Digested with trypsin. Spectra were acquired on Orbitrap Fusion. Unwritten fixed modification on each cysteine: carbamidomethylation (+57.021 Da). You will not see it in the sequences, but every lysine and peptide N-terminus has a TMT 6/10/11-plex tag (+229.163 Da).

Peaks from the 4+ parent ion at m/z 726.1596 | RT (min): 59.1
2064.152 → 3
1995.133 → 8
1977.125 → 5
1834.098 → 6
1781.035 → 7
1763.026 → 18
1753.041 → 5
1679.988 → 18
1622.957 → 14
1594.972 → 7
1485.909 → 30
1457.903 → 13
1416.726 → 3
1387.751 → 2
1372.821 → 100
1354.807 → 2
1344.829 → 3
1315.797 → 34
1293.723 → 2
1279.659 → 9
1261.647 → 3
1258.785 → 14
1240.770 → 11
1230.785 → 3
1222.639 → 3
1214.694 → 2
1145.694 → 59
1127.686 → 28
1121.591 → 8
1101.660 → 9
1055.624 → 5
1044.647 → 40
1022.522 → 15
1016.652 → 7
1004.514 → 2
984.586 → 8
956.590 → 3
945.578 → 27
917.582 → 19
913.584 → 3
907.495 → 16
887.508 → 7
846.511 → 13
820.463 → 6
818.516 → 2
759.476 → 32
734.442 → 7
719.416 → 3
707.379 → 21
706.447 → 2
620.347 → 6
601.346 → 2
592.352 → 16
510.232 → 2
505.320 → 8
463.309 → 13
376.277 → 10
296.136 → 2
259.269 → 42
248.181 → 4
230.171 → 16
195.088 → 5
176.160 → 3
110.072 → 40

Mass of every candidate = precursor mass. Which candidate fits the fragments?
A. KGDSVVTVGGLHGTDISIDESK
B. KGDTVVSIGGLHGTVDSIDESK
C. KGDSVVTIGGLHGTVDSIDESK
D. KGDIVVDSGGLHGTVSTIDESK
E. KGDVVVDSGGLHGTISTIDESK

C = KGDSVVTIGGLHGTVDSIDESK. Matching b and y ions: 12 for A, 21 for B, 24 for C, 6 for D and 9 for E.

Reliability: firm, 99%
Ion assignments: 1372.821: b10; 1145.694: b7; 110.072: immonium H; 1044.647: b6; 1315.797: b9; 759.476: b3; 1485.909: b11; 1127.686: b7-H2O; 945.578: b5; 707.379: y4; 917.582: a5; 1679.988: b13; 1763.026: b14-H2O; 230.171: tag ion; 592.352: y3; 907.495: y6; 1022.522: y7; 1622.957: b12; 1258.785: b8; 846.511: b4; 463.309: y2; 1457.903: a11; 1240.770: b8-H2O; 376.277: y1; 1279.659: y10; 1995.133: b16; 1121.591: y8; 1781.035: b14; 1016.652: a6; 1594.972: a12; 820.463: y5; 1753.041: a14; 195.088: int(HG); 1977.125: b16-H2O; 1222.639: y9; 1230.785: a8; 2064.152: b17-H2O; 1261.647: y10-H2O; 1344.829: a10; 1416.726: y11; 818.516: a4; 1004.514: y7-H2O; 296.136: int(HGT); 1354.807: b10-H2O